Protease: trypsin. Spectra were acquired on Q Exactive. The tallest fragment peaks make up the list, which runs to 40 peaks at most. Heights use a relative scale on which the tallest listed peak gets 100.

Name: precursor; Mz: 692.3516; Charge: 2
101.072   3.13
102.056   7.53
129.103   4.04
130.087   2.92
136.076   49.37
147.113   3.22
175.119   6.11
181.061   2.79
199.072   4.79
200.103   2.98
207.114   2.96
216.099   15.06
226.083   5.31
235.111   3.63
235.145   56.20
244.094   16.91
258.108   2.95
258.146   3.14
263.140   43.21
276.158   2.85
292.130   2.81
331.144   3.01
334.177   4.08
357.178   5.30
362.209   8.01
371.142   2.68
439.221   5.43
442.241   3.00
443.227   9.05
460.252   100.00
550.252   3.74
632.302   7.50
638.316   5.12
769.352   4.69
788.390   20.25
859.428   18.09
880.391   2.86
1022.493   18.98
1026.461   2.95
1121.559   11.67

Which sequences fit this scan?
YVVYAGVGDPSTR, 99%

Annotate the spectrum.
ion	m/z
y_4	460.252
a_2	235.145
immonium Y	136.076
b_2	263.140
y_8	788.390
y_10	1022.493
y_9	859.428
y_11	1121.559
y_4-NH3	443.227
b_3	362.209
y_6	632.302
y_1	175.119
internal VYA	334.177
y_4-H2O	442.241
internal YAG	292.130
Another precursor seems to contribute: NEIEQMAQYEK (2+, m/z 691.82): y_1 147.113, b_2 244.094, y_2 276.158, b_3 357.178, y_3 439.221, y_5 638.316, y_6 769.352, y_8 1026.461